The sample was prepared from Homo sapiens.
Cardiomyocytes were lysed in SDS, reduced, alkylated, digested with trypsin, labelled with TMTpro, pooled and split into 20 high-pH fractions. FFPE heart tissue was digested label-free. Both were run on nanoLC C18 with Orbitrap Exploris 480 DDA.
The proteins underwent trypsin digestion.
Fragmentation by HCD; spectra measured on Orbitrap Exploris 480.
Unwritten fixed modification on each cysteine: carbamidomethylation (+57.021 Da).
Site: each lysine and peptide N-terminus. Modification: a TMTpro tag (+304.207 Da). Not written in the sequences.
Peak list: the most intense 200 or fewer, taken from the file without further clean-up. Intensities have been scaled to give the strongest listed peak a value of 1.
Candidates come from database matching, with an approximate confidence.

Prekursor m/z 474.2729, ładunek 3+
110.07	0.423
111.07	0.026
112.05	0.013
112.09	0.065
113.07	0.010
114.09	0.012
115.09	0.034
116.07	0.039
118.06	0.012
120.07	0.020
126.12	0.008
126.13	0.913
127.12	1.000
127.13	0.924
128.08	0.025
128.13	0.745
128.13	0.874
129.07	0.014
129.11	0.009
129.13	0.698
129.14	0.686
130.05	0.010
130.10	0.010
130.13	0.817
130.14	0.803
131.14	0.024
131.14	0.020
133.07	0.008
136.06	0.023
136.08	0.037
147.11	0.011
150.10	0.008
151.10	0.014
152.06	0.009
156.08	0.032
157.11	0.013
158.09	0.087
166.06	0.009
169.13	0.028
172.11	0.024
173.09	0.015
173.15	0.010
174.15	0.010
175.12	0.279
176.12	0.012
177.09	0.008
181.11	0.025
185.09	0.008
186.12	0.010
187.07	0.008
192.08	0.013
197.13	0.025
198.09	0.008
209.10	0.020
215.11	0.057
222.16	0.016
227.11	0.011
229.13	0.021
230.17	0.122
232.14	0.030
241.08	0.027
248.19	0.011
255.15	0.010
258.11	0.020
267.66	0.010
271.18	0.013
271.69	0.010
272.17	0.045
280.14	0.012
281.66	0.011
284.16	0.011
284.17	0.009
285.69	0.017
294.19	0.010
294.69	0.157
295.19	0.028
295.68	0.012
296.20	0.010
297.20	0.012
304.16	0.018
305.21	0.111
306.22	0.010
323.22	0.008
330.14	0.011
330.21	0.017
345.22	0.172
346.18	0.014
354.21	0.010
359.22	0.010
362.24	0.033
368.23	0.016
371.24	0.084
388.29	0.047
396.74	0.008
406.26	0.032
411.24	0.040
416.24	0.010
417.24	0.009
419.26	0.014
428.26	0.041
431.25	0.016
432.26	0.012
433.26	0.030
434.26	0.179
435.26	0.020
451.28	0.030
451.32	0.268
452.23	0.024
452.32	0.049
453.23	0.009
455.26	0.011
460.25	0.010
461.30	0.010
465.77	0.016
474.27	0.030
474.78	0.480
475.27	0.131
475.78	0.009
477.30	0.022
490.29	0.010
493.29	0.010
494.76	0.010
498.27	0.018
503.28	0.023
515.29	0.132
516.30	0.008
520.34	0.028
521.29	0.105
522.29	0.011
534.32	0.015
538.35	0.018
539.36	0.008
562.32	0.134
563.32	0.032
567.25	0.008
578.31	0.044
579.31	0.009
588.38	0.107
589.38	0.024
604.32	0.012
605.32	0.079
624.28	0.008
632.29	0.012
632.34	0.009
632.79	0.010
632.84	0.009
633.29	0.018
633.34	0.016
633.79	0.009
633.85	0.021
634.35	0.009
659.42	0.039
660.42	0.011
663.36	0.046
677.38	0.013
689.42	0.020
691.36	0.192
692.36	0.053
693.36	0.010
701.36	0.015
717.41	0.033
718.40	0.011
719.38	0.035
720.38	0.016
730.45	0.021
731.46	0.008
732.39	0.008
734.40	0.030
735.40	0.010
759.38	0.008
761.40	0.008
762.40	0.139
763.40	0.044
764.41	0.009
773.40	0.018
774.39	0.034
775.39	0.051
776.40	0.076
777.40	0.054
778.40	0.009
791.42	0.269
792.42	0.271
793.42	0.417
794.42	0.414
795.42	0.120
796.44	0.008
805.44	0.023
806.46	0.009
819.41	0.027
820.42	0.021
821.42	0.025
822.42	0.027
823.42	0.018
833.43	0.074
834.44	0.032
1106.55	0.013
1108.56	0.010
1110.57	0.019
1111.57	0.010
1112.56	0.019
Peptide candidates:
1) EQEAAHK (confidence 0.99)
Elemental formula: C49[13C]14H103N13[15N]4O19 | Matched intensity: 64% | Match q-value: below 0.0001 | From protein: Ras GTPase-activating-like protein IQGAP3 (IQGAP3, Q86VI3) | Species: Homo sapiens
Identified fragments:
- 110.07: immonium H
- 111.07: immonium H+i
- 126.12: tag reporter
- 126.13: tag reporter
- 127.12: tag reporter
- 127.13: tag reporter
- 128.13: tag reporter
- 128.13: tag reporter
- 129.13: tag reporter
- 129.14: tag reporter
- 130.13: tag reporter
- 130.14: tag reporter
- 131.14: tag reporter
- 131.14: tag reporter
- 280.14: AAH internal
- 294.69: y_2(2+)
- 295.19: y_2(2+)+i
- 305.21: tag ion
- 306.22: tag ion+i
- 330.21: y_3(2+)
- 406.26: a_1
- 434.26: b_1
- 435.26: b_1+i
- 451.32: y_1
- 452.32: y_1+i
- 474.27: precursor(3+)
- 534.32: a_2
- 562.32: b_2
- 563.32: b_2+i
- 588.38: y_2
- 589.38: y_2+i
- 659.42: y_3
- 660.42: y_3+i
- 663.36: a_3
- 691.36: b_3
- 692.36: b_3+i
- 693.36: b_3+2i
- 730.45: y_4
- 731.46: y_4+i
- 734.40: a_4
- 735.40: a_4+i
- 762.40: b_4
- 763.40: b_4+i
- 764.41: b_4+2i
- 805.44: a_5
- 833.43: b_5
- 834.44: b_5+i